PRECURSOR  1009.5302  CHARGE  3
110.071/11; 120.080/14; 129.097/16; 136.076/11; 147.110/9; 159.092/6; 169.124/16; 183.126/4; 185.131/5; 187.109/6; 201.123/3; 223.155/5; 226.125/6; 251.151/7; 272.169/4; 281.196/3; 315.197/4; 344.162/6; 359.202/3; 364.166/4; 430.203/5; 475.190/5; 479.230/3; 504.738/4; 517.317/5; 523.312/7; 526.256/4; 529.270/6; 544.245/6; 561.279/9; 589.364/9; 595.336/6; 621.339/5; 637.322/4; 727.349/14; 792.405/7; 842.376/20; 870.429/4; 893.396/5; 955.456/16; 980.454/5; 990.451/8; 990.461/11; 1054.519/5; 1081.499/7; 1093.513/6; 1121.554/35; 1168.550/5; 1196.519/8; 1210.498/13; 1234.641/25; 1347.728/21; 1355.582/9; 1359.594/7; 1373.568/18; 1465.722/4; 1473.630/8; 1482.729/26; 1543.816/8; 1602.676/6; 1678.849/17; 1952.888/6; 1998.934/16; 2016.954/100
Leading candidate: HIADLAGNTELVLPVPAFNVIN(deam)GGSHAGNK (fairly confident, 85%)
Modifications: deamidation on N22 | Molecular formula: C134H212N38O42 | Monoisotopic mass: 3025.5621 Da | Precursor mass error: +2.2 ppm | Backbone bonds with an ion: 10 of 29 | Source protein: phosphopyruvate hydratase (EOD39_12896, A0A662YR18) | Stretches of unproven order: H1-I2, A3-A6, G7-N8, T9-V12, P14-F18, G23-K30
Assignments: 110.071 immonium H, 120.080 immonium F, 223.155 a2, 251.151 b2, 621.339 b6, 727.349 y8, 792.405 b8, 842.376 y9, 955.456 y10, 1054.519 y11, 1168.550 y12, 1234.641 b12, 1347.728 b13, 1465.722 y15-H2O

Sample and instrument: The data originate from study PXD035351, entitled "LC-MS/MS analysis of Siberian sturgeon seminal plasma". This one is from Acipenser baerii. Seminal plasma by double centrifugation, 3 kDa concentration; TCEP reduction, MMTS alkylation, trypsin digestion, HLB desalting; Evosep One with C18 column, Orbitrap Exploris 480 DDA HCD, four MS1 ranges (350-600, 600-800, 800-1400, 350-1400 m/z). Experimental condition: material: seminal plasma; treatment: LH-RH injection. Digestion was done with trypsin. Spectra from Orbitrap Exploris 480.